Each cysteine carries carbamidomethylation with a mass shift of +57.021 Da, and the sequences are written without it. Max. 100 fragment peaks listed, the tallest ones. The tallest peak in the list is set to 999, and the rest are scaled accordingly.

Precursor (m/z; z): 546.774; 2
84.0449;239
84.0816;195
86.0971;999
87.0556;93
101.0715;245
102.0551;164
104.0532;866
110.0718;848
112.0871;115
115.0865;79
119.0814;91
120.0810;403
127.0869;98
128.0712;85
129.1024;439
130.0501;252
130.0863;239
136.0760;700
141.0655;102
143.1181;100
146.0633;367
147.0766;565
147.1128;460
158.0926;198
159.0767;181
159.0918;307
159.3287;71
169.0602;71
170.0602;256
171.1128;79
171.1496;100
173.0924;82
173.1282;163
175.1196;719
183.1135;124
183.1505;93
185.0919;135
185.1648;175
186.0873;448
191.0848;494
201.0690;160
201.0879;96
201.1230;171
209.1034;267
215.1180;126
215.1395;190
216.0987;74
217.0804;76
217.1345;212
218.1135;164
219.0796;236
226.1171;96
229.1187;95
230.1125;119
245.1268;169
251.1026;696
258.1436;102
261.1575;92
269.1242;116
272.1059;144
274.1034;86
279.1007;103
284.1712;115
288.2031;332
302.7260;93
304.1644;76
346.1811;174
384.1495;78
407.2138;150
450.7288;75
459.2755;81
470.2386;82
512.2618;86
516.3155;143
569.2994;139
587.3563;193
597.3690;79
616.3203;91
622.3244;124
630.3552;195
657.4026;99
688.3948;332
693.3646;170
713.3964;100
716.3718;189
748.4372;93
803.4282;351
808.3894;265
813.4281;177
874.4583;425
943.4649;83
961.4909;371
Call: MSADTAVELR [99%]
Chemical formula: C44H77N13O17S | Cleavages seen: 8 of 9 | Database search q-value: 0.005 | Protein match: Dehydrogenase/reductase SDR family member 1 (dhs-9, Q9N538) | Protein's organism: Caenorhabditis elegans | Observed mass: 1091.533 Da
Identified fragments: 175.1196 y1, 288.2031 y2, 516.3155 y4, 587.3563 y5, 688.3948 y6, 803.4282 y7, 874.4583 y8, 961.4909 y9, 219.0796 b2, 158.0926 y1-NH3, 201.0690 b2-H2O, 272.1059 b3-H2O, 191.0848 a2, 274.1034 internal SAD, 84.0449 imm. E-H2O, 86.0971 imm. L/I, 102.0551 imm. E, 104.0532 imm. M, 112.0871 imm. R-NH3

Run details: The study's record names Caenorhabditis elegans and Homo sapiens. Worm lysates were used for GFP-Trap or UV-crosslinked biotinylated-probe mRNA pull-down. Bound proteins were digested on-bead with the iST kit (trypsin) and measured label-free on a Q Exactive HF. Digest: trypsin. Peptides were fragmented with HCD and the spectra were recorded on Q Exactive HF.